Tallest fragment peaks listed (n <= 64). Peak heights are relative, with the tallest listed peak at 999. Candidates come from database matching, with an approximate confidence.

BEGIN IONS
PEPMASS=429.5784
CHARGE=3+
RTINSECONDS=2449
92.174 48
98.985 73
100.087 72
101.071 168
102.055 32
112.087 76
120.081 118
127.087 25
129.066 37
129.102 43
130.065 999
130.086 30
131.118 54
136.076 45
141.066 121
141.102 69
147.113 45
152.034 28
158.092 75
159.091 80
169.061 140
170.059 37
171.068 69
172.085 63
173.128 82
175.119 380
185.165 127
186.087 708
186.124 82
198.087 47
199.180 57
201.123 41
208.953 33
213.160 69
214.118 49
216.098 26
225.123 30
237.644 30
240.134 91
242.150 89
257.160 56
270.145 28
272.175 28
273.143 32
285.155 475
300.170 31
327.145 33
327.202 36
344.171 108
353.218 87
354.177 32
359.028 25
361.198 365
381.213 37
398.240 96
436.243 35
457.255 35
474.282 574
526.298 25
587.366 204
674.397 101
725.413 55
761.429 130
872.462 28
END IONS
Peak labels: 101.071 [immonium Q]; 112.087 [immonium R-NH3]; 158.092 [a2+]; 159.091 [immonium W]; 169.061 [b2-NH3+]; 173.128 [SI-CO internal]; 175.119 [y1+]; 185.165 [VL-CO internal]; 186.087 [b2+]; 186.124 [NV-CO internal]; 198.087 [QS-H2O internal]; 201.123 [SI internal]; 213.160 [VL internal]; 214.118 [NV internal]; 216.098 [QS internal]; 237.644 [y3++]; 242.150 [LQ internal]; 257.160 [a3+]; 272.175 [LW-CO internal]; 285.155 [b3+]; 300.170 [LW internal]; 327.202 [NVL internal]; 344.171 [y2-NH3+]; 361.198 [y2+]; 398.240 [b4+]; 436.243 [y7-H2O++]; 457.255 [y3-NH3+]; 474.282 [y3+]; 526.298 [b5+]; 587.366 [y4+]; 674.397 [y5+]; 761.429 [y6+]; 872.462 [y7-NH3+]
Ranked matches:
1. ANVLQSSILWR (0.99)
Calculated mass: 1285.7143 Da
Precursor mass error: -0.7 ppm
Explained intensity: 64%
Cleavages seen: 9 of 10
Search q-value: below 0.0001
Source protein: 3-isopropylmalate dehydrogenase (leuB, B6ELJ9)
Species: Aliivibrio salmonicida
Precursor neutral mass: 1285.713 Da
Stretches of unproven order: A1-N2

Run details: Species: Aliivibrio salmonicida LFI1238. Experimental condition: strain: LFI1238; medium: minimal medium with 1% beta-chitin as sole carbon source; time: mid-exponential phase. Protease used: trypsin. Note that the data were acquired on Q Exactive with HCD fragmentation.